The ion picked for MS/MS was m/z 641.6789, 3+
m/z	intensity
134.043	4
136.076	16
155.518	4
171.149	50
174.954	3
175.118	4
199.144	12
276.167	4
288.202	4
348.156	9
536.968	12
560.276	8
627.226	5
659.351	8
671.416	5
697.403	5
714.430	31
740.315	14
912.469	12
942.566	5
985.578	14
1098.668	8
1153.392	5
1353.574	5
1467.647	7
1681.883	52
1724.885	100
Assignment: VVGGNC(+57.02)THLGTIPSK(+43.01)ALR - unlikely
Observed mass: 1922.015 Da
Peaks accounted for: 171.149 is a2 | 175.118 is y1 | 199.144 is b2 | 288.202 is y2 | 697.403 is y6-NH3 | 714.430 is y6 | 912.469 is y17²⁺ | 985.578 is y9 | 1098.668 is y10 | 1724.885 is y16

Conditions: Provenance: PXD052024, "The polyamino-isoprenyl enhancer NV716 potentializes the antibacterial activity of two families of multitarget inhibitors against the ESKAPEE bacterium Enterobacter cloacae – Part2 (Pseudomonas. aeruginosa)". Origin (species): Pseudomonas aeruginosa BWHPSA046. The sample: strain: PAO1; material: total cell lysate; extract: streptavidin enrichment of desthiobiotin-clicked proteins. The proteins were cleaved with trypsin. Source instrument: Q Exactive Plus. The software merged each recognised isotope cluster into one peak at charge 1.